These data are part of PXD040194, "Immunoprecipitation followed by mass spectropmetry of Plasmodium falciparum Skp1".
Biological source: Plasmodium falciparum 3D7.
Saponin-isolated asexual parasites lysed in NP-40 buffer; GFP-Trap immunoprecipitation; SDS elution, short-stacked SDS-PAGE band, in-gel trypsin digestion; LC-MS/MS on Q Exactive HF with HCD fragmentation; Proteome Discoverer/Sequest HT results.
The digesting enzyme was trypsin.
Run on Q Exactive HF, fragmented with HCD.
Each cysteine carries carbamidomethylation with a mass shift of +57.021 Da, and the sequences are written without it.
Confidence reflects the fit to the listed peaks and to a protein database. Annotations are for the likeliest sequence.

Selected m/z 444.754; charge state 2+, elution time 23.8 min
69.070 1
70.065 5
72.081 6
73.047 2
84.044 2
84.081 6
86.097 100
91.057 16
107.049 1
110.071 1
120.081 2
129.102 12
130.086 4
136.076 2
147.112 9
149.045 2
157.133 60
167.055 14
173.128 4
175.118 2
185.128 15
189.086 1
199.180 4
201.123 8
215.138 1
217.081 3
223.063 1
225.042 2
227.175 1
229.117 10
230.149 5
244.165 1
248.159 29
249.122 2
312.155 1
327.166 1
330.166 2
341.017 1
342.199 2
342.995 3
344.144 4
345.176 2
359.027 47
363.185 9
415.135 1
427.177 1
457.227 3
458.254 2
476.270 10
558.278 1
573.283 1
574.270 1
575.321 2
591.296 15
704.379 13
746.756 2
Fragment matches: y1 +K (147.112), y2 +T (248.159), y3 +D (363.185), y4 +I (476.270), y5 +D (591.296), y6 +I (704.379), b2 +AL (185.128), y1-H2O (129.102), y1-NH3 (130.086), y2-H2O (230.149), y3-H2O (345.176), y4-H2O (458.254), y5-H2O (573.283), y5-NH3 (574.270), a2 (157.133), int(DT-CO) (189.086), int(LI-CO) (199.180), int(ID-CO) (201.123), int(DT) (217.081), int(LI) (227.175), int(ID) (229.117), int(IDT-H2O) (312.155), int(IDT) (330.166), int(LID) (342.199), int(DID) (344.144), int(IDID) (457.227), imm K-NH3 (84.081), imm L/I (86.097)
Suggested sequence: ALIDIDTK (confidence 99%)
Formula: C39H69N9O14
Calculated monoisotopic mass: 887.4964 Da
Backbone bonds with an ion: 6 of 7
Protein: Rhoptry-associated protein 3 (PF3D7_0501500, Q8I485)
Protein positions: 28-35
Taxon: Plasmodium falciparum
Measured neutral mass: 887.493 Da
Residues the ladder does not order: A1-L2